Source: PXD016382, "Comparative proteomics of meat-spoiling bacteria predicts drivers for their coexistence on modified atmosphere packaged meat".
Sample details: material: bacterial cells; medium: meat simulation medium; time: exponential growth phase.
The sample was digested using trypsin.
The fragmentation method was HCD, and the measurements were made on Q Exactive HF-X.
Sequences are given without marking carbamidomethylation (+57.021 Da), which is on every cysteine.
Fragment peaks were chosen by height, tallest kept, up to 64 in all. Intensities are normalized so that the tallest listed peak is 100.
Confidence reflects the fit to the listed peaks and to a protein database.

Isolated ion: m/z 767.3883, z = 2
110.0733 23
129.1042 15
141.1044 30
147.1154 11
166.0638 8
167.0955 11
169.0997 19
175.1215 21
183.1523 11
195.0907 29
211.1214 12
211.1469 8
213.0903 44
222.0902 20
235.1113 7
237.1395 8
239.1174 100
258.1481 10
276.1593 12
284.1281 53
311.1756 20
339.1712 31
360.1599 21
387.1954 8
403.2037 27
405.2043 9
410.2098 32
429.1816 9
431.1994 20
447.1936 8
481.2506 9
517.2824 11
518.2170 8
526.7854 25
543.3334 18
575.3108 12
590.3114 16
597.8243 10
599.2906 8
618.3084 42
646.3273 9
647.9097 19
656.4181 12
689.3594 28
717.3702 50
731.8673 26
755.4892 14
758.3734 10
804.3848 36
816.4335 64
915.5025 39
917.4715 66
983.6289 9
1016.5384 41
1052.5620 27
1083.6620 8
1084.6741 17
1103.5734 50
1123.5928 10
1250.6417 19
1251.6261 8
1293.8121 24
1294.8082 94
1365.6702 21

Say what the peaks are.
147.1154 y1
276.1593 y2
405.2043 y3
575.3108 y5
689.3594 y6
804.3848 y7
917.4715 y8
1016.5384 y9
1103.5734 y10
1250.6417 y11
1365.6702 y12
731.8673 y13++
169.0997 b2
284.1281 b3
431.1994 b4
129.1042 y1-H2O
258.1481 y2-H2O
387.1954 y3-H2O
599.2906 b6-H2O
141.1044 a2
403.2037 a4
758.3734 parent-H2O++
360.1599 internal-PDF
447.1936 internal-PDFS

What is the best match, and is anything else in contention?
APDFSVLDNGLEEK, very high
Likely also present: THPLTNLVLPGITR, 2+, precursor 766.46. Ions: y1 175.1215, b2 239.1174, y5 543.3334, y6 656.4181, y7 755.4892, y10 1083.6620, y12 1293.8121